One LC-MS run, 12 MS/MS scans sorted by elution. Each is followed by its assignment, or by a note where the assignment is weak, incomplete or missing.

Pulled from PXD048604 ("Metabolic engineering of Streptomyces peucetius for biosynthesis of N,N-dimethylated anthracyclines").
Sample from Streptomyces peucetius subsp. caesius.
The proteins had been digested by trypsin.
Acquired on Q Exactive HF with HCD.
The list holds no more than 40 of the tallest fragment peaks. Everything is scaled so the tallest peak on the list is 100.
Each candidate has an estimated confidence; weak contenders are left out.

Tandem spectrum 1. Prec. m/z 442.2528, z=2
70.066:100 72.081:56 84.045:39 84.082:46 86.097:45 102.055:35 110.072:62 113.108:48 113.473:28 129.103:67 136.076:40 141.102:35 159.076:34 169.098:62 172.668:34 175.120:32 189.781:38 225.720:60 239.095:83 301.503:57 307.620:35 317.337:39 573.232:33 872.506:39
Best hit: none found

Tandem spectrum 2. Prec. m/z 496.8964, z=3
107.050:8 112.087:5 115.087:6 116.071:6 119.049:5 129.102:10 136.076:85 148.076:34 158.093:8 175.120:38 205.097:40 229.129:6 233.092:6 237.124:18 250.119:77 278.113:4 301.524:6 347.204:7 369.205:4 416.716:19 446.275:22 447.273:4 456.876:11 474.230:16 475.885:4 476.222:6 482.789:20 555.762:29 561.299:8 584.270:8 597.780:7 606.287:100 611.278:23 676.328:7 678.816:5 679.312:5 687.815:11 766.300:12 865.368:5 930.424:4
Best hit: unknown

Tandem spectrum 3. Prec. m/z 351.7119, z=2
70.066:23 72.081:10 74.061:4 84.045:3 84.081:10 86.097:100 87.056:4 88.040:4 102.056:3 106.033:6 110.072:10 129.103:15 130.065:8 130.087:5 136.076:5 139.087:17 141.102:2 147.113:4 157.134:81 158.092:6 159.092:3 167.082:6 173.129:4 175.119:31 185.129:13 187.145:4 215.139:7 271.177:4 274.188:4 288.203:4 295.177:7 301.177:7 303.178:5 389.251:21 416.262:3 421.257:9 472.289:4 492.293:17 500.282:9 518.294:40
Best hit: unidentified

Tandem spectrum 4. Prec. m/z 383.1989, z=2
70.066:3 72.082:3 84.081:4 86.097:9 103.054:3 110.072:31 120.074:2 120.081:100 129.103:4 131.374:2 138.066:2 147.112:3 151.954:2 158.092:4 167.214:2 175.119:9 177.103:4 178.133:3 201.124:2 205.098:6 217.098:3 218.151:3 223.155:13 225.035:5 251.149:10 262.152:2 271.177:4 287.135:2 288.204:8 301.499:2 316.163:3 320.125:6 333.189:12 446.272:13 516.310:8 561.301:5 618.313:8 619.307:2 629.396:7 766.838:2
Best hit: FGDAISR
ID confidence: medium
Runners-up: FGDIASR, very low
Ion assignments under the best match:
175.119,y1
262.152,y2
446.272,y4
561.301,y5
205.098,b2
320.125,b3
158.092,y1-NH3
177.103,a2
201.124,int(IS)
86.097,imm L/I
120.081,imm F

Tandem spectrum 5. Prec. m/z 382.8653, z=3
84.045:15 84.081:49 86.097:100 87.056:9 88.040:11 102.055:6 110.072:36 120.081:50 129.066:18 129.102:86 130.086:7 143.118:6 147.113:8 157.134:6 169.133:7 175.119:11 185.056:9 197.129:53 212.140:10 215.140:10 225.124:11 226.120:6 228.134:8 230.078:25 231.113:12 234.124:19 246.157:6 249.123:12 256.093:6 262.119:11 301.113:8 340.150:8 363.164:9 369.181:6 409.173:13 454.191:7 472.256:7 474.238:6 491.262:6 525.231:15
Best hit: no peptide assigned

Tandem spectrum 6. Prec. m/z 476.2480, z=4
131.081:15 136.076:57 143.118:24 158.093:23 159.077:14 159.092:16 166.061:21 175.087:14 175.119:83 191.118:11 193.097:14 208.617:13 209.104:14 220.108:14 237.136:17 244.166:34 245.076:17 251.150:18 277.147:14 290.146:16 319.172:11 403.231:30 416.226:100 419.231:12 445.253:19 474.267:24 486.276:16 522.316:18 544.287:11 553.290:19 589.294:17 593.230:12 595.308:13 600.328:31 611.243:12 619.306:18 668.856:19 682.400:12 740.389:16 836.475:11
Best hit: LAADPRVAYVEQDAEVR
ID confidence: very low
Runners-up: LASFAAARGWEPYHTPK, very low
Ion assignments under the best match:
175.119,y1
403.231,y3
474.267,y4
589.294,y5
158.093,y1-NH3
136.076,imm Y

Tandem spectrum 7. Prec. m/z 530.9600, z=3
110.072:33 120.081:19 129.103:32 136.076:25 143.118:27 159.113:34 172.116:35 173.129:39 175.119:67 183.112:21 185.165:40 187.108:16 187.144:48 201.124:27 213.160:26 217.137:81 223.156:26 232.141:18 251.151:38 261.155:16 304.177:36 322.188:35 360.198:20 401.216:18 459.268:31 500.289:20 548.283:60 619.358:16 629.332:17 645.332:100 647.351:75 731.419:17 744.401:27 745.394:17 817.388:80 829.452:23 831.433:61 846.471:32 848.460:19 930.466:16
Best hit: no reliable match

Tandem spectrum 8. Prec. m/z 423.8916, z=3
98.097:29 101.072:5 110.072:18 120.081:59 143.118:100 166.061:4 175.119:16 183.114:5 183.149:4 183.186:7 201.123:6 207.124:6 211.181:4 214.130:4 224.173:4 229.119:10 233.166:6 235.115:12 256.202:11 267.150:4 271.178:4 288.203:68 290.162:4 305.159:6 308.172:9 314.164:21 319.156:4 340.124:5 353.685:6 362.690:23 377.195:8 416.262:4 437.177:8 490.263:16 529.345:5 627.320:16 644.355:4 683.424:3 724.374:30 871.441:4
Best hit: not identified
Part of the spectrum fits: GRYPLGPLQLR [z=3] - y1 175.119, b2 214.130, y2 288.203, b3 377.195, y3 416.262, y4 529.345, b6 644.355, y6 683.424

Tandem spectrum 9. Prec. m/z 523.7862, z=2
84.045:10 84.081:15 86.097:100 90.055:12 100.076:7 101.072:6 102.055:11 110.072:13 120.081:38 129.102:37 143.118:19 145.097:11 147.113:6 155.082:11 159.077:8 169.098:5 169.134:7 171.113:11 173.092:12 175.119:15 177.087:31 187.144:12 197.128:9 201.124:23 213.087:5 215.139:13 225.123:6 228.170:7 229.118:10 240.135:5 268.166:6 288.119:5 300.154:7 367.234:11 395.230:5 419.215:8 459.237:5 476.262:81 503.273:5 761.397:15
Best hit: ATLGLDPGFR
ID confidence: medium
Ion assignments:
175.119,y1
476.262,y4
761.397,y7
173.092,b2
459.237,y4-NH3
155.082,b2-H2O
268.166,b3-H2O
145.097,a2
143.118,int(LG-CO)
171.113,int(LG)
187.144,int(TL-CO)
197.128,int(TL-H2O)
201.124,int(LD-CO)
213.087,int(DP)
215.139,int(TL)
229.118,int(LD)
86.097,imm L/I
120.081,imm F

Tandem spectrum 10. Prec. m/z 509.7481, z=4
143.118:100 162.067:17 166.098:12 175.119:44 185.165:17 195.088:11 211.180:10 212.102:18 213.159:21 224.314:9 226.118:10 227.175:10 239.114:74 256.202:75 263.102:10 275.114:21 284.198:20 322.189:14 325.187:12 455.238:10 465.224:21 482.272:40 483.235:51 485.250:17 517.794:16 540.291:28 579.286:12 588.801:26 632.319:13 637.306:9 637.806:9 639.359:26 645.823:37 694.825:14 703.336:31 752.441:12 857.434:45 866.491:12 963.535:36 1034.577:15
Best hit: unassigned

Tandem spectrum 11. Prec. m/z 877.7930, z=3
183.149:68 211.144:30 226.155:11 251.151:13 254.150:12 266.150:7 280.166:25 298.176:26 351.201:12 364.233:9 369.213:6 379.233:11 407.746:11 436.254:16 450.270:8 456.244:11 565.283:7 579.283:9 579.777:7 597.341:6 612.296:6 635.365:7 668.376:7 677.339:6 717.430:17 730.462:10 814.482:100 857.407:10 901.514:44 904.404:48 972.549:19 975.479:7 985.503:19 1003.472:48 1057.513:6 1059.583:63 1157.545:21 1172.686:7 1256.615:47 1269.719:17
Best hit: no reliable match

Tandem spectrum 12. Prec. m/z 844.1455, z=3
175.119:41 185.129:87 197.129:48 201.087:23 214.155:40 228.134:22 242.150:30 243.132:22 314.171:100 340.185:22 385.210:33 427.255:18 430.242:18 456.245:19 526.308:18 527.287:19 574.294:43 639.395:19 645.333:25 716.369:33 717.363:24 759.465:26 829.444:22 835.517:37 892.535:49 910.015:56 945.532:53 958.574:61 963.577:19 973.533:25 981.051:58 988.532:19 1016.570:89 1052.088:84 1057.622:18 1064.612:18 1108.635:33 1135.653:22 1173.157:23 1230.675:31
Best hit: not identified